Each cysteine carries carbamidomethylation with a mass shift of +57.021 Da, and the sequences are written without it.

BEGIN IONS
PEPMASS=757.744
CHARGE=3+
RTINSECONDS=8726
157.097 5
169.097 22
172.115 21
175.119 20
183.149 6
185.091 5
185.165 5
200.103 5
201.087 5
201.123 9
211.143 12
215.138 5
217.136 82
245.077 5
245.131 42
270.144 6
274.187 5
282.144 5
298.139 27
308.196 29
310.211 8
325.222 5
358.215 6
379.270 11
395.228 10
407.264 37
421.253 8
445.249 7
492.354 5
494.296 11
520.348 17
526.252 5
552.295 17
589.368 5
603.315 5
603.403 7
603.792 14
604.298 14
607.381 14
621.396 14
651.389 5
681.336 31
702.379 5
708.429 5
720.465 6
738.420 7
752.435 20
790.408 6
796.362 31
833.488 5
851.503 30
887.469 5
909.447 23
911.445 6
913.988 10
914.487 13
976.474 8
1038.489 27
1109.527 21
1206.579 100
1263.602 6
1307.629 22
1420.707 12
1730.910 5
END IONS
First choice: MIISPPLVITPAEIDEMFVR, probability 99%
Share of listed intensity explained: 84%; Protein match: Aminotransferase, class III (SPO3471, Q5LMU1); Location: 423-442; Observed mass: 2270.210 Da
Labelled peaks: 175.119 [y1], 274.187 [y2], 421.253 [y3], 552.295 [y4], 681.336 [y5], 796.362 [y6], 909.447 [y7], 1038.489 [y8], 1109.527 [y9], 1206.579 [y10], 603.792 [y10(2+)], 1307.629 [y11], 1420.707 [y12], 913.988 [y16(2+)], 245.131 [b2], 358.215 [b3], 445.249 [b4], 752.435 [b7], 851.503 [b8], 833.488 [b8-H2O], 217.136 [a2], 157.097 [int. SP-CO], 169.097 [int. PA], 183.149 [int. PL-CO], 185.091 [int. SP], 201.087 [int. AE], 201.123 [int. IS], 211.143 [int. PL], 215.138 [int. IT], 245.077 [int. DE], 270.144 [int. TPA], 282.144 [int. SPP], 298.139 [int. PAE], 308.196 [int. PPL], 310.211 [int. PLV], 395.228 [int. ISPP], 407.264 [int. PPLV], 520.348 [int. PPLVI], 526.252 [int. PAEID], 621.396 [int. PPLVIT], 604.298 [y10(2+) M+1], 914.487 [y16(2+) M+1]

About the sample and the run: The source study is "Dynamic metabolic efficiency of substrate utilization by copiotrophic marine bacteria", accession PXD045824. The study covers Alteromonas macleodii and Ruegeria pomeroyi DSS-3. The protein sample was treated with trypsin for digestion. Mass spectrometer used: Orbitrap Fusion.